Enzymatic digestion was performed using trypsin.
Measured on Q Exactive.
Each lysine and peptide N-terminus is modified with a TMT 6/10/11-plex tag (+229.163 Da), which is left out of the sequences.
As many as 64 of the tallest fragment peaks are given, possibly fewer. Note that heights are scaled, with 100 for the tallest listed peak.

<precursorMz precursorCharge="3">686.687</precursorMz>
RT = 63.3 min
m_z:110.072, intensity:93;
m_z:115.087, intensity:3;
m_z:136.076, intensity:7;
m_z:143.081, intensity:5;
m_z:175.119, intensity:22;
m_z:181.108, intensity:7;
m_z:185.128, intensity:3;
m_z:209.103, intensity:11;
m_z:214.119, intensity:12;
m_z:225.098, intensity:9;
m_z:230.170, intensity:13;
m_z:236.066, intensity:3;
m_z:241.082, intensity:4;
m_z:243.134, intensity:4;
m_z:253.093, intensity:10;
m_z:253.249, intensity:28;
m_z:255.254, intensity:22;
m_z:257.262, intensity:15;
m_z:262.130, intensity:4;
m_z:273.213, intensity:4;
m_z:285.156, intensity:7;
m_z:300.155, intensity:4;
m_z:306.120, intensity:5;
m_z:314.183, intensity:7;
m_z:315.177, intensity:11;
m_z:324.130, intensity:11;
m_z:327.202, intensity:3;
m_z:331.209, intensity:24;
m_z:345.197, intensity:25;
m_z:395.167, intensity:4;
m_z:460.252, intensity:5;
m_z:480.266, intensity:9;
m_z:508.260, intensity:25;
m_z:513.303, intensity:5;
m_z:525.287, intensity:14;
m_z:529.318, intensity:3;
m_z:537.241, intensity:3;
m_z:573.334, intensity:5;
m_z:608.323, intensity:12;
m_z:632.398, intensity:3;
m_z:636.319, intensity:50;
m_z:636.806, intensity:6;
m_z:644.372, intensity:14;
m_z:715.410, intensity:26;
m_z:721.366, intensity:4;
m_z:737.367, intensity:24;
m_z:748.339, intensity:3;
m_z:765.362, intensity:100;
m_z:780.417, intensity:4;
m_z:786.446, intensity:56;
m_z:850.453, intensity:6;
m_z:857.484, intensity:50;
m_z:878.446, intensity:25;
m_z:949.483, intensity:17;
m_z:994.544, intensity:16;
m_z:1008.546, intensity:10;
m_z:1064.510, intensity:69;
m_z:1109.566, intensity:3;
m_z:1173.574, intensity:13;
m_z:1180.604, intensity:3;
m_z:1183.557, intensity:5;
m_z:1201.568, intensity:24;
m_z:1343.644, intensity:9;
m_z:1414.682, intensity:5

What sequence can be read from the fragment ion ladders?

Precursor m/z 686.687 at 3+ works out to 2057.039 Da neutral mass.

y-ion ladder, read starting at the C-terminus, from H2O plus a proton (19.018):
y1 175.119: +156.101 = R
y(n) 331.209: +156.090 = possibly R, or G + V
y(n) 460.252: +129.043 = E
y(n) 573.334: +113.082 = L/I
y(n) 644.372: +71.038 = A
y(n) 715.410: +71.038 = A
y(n) 786.446: +71.036 = A
y(n) 857.484: +71.038 = A
y(n) 994.544: +137.060 = H
y(n) 1109.566: +115.022 = D
y(n) 1180.604: +71.038 = A
From the end of the y ladder to the whole peptide (MH+): 877.44 = a stretch of undetermined residues

b series | from N-terminus | start H+ (1.007):
b1 345.197: +344.190 = D with the terminal +229.16
b2 508.260: +163.063 = Y
b3 636.319: +128.059 = Q
b4 765.362: +129.043 = E
b5 878.446: +113.084 = L/I
b6 949.483: +71.037 = A
b7 1064.510: +115.027 = D
b8 1201.568: +137.058 = H
b10 1343.644: +142.076 = a mass that would fit A + A
b11 1414.682: +71.038 = A

These steps get as far as DYQELADHAAAALE(156.090 Da)R, leaving the gaps open. I and L are not distinguished.

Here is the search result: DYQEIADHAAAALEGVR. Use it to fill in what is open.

GV weighs 156.090, for the gap of 156.090.
Calculated mass 2057.038 Da; observed 2057.039 Da.

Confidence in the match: firm, 99%
Fragment assignments: [(110.072, "immonium H"), (115.087, "internal-AA-CO"), (136.076, "immonium Y"), (143.081, "internal-AA"), (175.119, "y1"), (181.108, "internal-HA-CO"), (185.128, "internal-IA"), (209.103, "internal-HA"), (214.119, "internal-AAA"), (225.098, "internal-DH-CO"), (230.170, "whole tag"), (243.134, "internal-EI"), (253.093, "internal-DH"), (285.156, "internal-AAAA"), (300.155, "internal-IAD"), (314.183, "y3-NH3"), (324.130, "internal-ADH"), (327.202, "internal-AAAL"), (331.209, "y3"), (345.197, "b1"), (395.167, "internal-ADHA"), (460.252, "y4"), (480.266, "a2"), (508.260, "b2"), (573.334, "y5"), (608.323, "a3"), (636.319, "b3"), (636.806, "b9²⁺"), (644.372, "y6"), (715.410, "y7"), (737.367, "a4"), (748.339, "b4-NH3"), (765.362, "b4"), (786.446, "y8"), (850.453, "a5"), (857.484, "y9"), (878.446, "b5"), (949.483, "b6"), (994.544, "y10"), (1064.510, "b7"), (1109.566, "y11"), (1173.574, "a8"), (1180.604, "y12"), (1183.557, "b8-H2O"), (1201.568, "b8"), (1343.644, "b10"), (1414.682, "b11")]